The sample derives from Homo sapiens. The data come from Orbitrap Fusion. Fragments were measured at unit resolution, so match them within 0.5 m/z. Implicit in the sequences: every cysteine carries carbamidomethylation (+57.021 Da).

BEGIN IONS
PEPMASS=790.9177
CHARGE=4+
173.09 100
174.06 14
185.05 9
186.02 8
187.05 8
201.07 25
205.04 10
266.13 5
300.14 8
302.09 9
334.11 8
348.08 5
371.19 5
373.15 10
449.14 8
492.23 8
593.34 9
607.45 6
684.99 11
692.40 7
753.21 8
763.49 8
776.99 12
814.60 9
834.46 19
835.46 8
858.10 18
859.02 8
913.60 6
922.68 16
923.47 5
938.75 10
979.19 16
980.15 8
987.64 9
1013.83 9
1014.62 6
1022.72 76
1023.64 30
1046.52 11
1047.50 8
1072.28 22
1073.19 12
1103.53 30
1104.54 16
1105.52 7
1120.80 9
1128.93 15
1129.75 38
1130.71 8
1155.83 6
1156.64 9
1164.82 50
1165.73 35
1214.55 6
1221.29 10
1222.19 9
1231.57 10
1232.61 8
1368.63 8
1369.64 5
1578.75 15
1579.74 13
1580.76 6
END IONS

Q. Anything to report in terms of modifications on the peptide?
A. Modified: yes (a heavy SILAC label on K15 and a heavy SILAC label on R30).

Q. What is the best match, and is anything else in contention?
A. SIFGEDALANVSIEK(+8)PIHQGPDAAVTGHIR(+10) - very strong, 99%

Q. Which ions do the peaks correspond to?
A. 173.09 [a2], 185.05 [y1], 201.07 [b2], 348.08 [b3], 492.23 [y4], 593.34 [y5], 684.99 [y13^2], 692.40 [y6], 753.21 [y21^3], 763.49 [y7], 814.60 [y23^3], 834.46 [y8], 835.46 [y8 13C], 858.10 [y16^2], 922.68 [y17^2], 938.75 [y27^3], 979.19 [y18^2], 987.64 [y28^3], 1022.72 [y19^2], 1046.52 [y10], 1047.50 [y10 13C], 1072.28 [y20^2], 1103.53 [y11], 1104.54 [y11 13C], 1128.93 [y21^2], 1164.82 [y22^2], 1214.55 [y12-17], 1221.29 [y23^2], 1231.57 [y12], 1232.61 [y12 13C], 1368.63 [y13], 1578.75 [y15], 1579.74 [y15 13C]